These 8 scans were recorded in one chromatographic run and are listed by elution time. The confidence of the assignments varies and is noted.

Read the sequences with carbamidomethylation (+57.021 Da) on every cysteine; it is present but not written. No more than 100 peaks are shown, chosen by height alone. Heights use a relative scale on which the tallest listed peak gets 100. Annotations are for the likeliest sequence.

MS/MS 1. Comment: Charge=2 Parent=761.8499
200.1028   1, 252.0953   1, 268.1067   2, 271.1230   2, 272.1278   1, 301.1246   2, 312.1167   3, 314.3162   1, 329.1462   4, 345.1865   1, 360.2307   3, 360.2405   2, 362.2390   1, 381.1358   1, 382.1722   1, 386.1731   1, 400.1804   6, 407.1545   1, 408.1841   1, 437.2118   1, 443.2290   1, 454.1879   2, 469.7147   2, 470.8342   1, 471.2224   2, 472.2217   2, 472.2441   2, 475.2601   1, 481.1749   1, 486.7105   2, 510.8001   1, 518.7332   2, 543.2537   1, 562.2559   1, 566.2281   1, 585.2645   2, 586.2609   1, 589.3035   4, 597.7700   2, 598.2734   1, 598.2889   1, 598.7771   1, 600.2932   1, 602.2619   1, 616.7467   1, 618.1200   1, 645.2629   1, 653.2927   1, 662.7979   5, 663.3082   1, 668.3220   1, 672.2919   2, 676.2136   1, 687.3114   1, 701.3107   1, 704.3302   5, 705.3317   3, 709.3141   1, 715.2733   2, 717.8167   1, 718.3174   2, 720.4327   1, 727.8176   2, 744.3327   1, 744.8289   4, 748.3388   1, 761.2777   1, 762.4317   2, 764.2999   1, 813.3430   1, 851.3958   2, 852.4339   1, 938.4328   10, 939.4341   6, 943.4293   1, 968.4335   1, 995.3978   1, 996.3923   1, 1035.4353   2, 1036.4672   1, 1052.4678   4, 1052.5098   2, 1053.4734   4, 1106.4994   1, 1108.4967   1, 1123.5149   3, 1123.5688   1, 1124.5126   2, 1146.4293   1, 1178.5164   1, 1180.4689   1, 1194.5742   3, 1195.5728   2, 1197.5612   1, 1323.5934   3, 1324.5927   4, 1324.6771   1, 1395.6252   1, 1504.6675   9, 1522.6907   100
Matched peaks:
360.2307,y3+
475.2601,y4+
589.3035,y5+
704.3302,y6+
851.3958,y7+
938.4328,y8+
469.7147,y8++
1052.4678,y9+
1123.5149,y10+
562.2559,y10++
597.7700,y11++
1323.5934,y12+
200.1028,b2+
329.1462,b3+
400.1804,b4+
471.2224,b5+
585.2645,b6+
672.2919,b7+
687.3114,y6-NH3+
1035.4353,y9-NH3+
1106.4994,y10-NH3+
653.2927,y12-H2O++
717.8167,y13-NH3++
312.1167,b3-NH3+
382.1722,b4-H2O+
454.1879,b5-NH3+
1146.4293,b11-NH3+
1522.6907,parent+
598.2734,y11++ 13C
598.7771,y11++ 13C2
705.3317,y6+ 13C
718.3174,y13-NH3++ 13C
939.4341,y8+ 13C
1053.4734,y9+ 13C
1124.5126,y10+ 13C
1324.5927,y12+ 13C
Plausible peptides: {"AQEAANSFDNDGRK": "high, 99%"}
Mods: none; Theoretical neutral mass: 1521.6808 Da; Precursor mass error: +2.9 ppm; Intensity explained: 67%; Bonds covered: 10 of 13; Protein's organism: Caulobacter vibrioides; Residues whose order the peaks leave open: A1-Q2, G12-K14

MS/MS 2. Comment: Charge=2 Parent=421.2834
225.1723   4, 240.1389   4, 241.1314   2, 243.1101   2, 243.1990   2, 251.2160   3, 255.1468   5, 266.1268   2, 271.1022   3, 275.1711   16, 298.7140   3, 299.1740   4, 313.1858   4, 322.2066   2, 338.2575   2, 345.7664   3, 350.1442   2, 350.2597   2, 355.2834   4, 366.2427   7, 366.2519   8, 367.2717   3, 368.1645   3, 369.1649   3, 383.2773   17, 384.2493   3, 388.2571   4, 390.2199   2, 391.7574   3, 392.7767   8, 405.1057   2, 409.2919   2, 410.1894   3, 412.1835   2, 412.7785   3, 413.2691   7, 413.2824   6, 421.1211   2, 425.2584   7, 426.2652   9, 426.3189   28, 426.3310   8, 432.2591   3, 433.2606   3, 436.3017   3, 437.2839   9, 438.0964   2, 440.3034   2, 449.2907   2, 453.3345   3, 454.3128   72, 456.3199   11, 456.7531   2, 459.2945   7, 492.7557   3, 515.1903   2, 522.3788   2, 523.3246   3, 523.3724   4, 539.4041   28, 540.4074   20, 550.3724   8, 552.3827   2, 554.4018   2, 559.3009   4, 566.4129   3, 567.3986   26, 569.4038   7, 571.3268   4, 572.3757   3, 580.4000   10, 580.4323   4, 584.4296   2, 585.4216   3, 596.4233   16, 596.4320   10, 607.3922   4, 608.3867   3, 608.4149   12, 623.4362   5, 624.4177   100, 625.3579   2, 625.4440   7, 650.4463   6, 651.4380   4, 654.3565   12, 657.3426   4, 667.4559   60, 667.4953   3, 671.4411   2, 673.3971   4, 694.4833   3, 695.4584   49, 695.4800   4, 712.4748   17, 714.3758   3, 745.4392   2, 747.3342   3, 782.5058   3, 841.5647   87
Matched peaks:
275.1711,y3+
388.2571,y4+
459.2945,y5+
572.3757,y6+
383.2773,b3+
454.3128,b4+
567.3986,b5+
624.4177,b6+
695.4584,b7+
366.2519,b3-NH3+
436.3017,b4-H2O+
437.2839,b4-NH3+
550.3724,b5-NH3+
607.3922,b6-NH3+
355.2834,a3+
426.3189,a4+
539.4041,a5+
596.4233,a6+
412.7785,parent-NH3++
841.5647,parent+
313.1858,AIGA internal
540.4074,a5+ 13C
Plausible peptides: {"RLLAIGAK": "high, 99%"}
Mods: none; Theoretical neutral mass: 840.5545 Da; Precursor mass error: -2.7 ppm; Intensity explained: 58%; Bonds covered: 6 of 7; Protein's organism: Caulobacter vibrioides; Residues whose order the peaks leave open: R1-L2

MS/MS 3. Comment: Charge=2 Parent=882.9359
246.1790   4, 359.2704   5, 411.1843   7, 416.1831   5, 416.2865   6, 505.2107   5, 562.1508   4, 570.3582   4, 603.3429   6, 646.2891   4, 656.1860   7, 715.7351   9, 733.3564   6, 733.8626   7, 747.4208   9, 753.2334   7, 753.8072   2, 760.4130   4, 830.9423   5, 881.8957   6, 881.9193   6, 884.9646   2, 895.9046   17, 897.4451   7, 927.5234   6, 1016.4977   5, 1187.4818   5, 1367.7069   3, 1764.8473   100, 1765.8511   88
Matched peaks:
246.1790,y2+
359.2704,y3+
416.2865,y4+
570.3582,y6-CH4SO+
1764.8473,parent+
1765.8511,parent+ 13C
Plausible peptides: {"DGKPM[Oxidation]ETIQDM[Oxidation]AGLVK": "low, 60%", "other": "low, 40%"}

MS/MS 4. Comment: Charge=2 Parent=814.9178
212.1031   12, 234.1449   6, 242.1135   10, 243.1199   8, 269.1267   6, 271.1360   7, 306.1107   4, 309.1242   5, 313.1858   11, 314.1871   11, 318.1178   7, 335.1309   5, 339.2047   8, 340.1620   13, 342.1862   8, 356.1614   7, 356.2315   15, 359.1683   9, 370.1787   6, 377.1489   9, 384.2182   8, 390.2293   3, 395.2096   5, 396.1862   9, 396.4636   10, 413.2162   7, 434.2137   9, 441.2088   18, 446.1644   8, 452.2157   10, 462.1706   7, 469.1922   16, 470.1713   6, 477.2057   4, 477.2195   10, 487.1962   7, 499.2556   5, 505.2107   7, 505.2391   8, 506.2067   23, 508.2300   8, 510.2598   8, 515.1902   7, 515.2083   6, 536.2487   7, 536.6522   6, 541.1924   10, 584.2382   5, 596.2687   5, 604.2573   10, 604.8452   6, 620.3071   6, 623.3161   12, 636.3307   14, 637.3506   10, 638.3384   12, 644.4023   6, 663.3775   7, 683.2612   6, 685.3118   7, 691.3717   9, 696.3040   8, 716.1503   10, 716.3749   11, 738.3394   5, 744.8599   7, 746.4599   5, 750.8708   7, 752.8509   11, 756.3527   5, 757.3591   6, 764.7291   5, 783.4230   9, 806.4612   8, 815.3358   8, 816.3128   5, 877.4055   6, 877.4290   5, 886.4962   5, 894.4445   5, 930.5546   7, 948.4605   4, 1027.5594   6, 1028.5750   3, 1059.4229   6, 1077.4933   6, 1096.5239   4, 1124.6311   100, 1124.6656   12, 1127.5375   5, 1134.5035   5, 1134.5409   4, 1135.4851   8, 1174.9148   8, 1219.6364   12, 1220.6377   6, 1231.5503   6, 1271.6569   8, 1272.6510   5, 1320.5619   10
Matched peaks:
390.2293,y4+
1027.5594,y11+
1124.6311,y12+
1271.6569,y13+
636.3307,y13++
750.8708,y16++
271.1360,b4+
505.2107,b6+
340.1620,b5-H2O+
487.1962,b6-H2O+
584.2382,b7-H2O+
477.2057,a6+
306.1107,ASM[Oxidation] internal
1272.6510,y13+ 13C
Plausible peptides: {"GAAASM[Oxidation]PPADAGILATAK": "fairly high, 90%"}
Mods: oxidation on M6; Theoretical neutral mass: 1627.8240 Da; Precursor mass error: -1.8 ppm; Intensity explained: 22%; Bonds covered: 6 of 17; Protein's organism: Caulobacter vibrioides; Residues whose order the peaks leave open: G1-A2, P8-L14, A15-K18

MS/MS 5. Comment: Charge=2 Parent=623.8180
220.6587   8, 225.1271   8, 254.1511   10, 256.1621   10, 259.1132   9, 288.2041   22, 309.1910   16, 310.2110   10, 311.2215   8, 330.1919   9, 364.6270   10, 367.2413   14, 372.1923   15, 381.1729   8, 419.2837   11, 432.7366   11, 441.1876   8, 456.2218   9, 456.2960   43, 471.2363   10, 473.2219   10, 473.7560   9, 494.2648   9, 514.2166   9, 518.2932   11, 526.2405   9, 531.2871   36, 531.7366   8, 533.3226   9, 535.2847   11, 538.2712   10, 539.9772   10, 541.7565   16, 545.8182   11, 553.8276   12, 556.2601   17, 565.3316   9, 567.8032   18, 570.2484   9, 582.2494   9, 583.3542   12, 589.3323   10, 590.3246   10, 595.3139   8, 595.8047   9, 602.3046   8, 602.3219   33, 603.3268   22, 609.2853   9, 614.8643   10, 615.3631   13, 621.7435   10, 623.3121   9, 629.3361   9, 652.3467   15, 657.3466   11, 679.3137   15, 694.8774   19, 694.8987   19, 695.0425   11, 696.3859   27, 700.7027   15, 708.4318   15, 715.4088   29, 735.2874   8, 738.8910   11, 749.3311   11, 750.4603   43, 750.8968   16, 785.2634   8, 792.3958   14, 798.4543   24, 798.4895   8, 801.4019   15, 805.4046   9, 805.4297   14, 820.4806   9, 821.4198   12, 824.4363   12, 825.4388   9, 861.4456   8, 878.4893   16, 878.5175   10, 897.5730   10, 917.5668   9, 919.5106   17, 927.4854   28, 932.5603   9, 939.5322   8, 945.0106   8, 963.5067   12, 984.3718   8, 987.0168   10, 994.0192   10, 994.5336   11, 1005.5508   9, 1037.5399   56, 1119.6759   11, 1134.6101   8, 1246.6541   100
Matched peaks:
288.2041,y2+
531.2871,y5+
602.3219,y6+
715.4088,y7+
595.3139,y11++
254.1511,b3+
538.2712,y10-NH3++
514.2166,b5-H2O+
652.3467,b7-CH4SO+
603.3268,y6+ 13C
Plausible peptides: {"GPVMM[Oxidation]LAAGDLR": "medium, 65%", "GPVM[Oxidation]MLAAGDLR": "very low, 25%"}
Same sequence; the site is what is uncertain.
Protein's organism: Caulobacter vibrioides

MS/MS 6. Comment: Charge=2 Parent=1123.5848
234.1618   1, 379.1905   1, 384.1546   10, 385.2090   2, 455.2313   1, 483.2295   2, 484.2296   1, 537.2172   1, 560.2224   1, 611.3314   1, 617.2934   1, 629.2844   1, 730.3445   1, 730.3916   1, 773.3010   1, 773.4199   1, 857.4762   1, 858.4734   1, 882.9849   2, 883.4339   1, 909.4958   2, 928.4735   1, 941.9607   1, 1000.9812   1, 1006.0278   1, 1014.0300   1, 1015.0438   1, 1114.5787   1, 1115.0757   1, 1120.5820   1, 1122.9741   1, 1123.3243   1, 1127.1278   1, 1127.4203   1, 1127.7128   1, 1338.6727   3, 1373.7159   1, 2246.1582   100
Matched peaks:
1120.5820,y10+
1338.6727,y12+
384.1546,b3+
483.2295,b4+
455.2313,a4+
1114.5787,parent-H2O++
2246.1582,parent+
484.2296,b4+ 13C
1115.0757,parent-H2O++ 13C
Plausible peptides: {"GYYVKPTVFANVTNEMTIAK": "low, 60%", "other": "low, 40%"}

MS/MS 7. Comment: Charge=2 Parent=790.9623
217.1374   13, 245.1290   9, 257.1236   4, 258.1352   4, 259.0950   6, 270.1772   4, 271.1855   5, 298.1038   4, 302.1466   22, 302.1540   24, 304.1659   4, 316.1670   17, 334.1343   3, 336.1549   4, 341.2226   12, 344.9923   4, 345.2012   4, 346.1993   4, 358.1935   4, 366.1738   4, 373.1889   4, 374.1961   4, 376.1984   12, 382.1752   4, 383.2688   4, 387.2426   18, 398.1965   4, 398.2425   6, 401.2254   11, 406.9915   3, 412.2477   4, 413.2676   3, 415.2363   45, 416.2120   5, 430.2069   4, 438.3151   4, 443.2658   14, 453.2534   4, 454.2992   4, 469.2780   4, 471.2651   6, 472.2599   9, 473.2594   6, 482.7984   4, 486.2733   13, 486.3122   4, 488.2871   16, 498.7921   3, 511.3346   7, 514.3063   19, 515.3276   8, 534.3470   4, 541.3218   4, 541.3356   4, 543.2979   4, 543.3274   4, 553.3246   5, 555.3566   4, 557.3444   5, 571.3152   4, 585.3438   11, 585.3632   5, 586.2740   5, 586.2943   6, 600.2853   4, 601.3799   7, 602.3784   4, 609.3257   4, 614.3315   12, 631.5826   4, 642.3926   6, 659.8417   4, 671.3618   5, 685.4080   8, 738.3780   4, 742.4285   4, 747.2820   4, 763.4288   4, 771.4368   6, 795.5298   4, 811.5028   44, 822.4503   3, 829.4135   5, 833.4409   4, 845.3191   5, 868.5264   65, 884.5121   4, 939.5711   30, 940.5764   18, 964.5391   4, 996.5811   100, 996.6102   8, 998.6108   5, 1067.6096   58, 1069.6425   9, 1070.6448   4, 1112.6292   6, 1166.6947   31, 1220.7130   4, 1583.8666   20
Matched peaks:
304.1659,y2+
488.2871,y4+
811.5028,y7+
868.5264,y8+
939.5711,y9+
996.5811,y10+
498.7921,y10++
1067.6096,y11+
1166.6947,y12+
302.1540,b3+
415.2363,b4+
514.3063,b5+
585.3438,b6+
471.2651,y4-NH3+
387.2426,a4+
486.3122,a5+
257.1236,AGAG internal
316.1670,AMI internal
940.5764,y9+ 13C
Plausible peptides: {"VAMIVAGAGPLLLAER": "high, 99%"}
Mods: none; Theoretical neutral mass: 1579.9120 Da; Precursor mass error: -1.2 ppm; Intensity explained: 52%; Bonds covered: 9 of 15; Protein's organism: Caulobacter vibrioides; Residues whose order the peaks leave open: V1-M3, P10-L12, L13-A14, E15-R16

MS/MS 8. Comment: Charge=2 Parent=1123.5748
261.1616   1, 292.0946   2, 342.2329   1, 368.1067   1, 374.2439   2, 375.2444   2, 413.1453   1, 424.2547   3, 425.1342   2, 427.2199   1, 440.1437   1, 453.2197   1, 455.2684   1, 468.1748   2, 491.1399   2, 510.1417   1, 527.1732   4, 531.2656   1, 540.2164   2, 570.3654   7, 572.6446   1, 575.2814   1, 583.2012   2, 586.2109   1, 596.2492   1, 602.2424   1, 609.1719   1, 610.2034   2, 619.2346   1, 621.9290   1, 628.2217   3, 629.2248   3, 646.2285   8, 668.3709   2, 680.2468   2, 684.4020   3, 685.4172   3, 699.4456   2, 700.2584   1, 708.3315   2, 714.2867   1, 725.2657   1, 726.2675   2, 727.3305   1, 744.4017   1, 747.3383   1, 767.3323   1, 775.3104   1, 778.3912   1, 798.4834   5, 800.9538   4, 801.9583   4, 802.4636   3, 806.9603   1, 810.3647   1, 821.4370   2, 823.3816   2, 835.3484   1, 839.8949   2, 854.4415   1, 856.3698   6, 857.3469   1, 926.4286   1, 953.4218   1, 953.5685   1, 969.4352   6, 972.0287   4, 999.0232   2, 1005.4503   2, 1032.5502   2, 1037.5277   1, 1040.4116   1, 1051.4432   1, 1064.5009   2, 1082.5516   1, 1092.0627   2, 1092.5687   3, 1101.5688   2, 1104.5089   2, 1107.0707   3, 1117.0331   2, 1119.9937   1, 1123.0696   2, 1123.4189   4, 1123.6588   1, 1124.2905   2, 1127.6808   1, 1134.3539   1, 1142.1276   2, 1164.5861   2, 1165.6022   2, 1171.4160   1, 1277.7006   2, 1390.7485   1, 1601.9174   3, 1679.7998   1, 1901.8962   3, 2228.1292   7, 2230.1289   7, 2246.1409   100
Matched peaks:
374.2439,y3+
570.3654,y5+
684.4020,y6+
1164.5861,y10+
1277.7006,y11+
1390.7485,y12+
800.9538,y14++
646.2285,b6+
856.3698,b8+
969.4352,b9+
1082.5516,b10+
527.1732,b5-H2O+
628.2217,b6-H2O+
725.2657,b7-H2O+
726.2675,b7-NH3+
2246.1409,parent+
Plausible peptides: {"EGDQDTPIILM[Oxidation]GYLNPVLNK": "fairly high, 90%"}
Mods: oxidation on M11; Theoretical neutral mass: 2245.1300 Da; Precursor mass error: +2.2 ppm; Intensity explained: 49%; Bonds covered: 7 of 19; Protein's organism: Caulobacter vibrioides; Residues whose order the peaks leave open: E1-T6, P7-I8, M11-L14, P16-V17, L18-K20

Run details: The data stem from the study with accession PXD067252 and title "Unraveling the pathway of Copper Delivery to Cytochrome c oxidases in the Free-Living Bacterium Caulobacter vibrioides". The sample under study is from Caulobacter vibrioides NA1000. Conditions of this sample: strain: NA1000; material: whole cells. Protein cleavage by trypsin. The measurements were made on timsTOF Pro.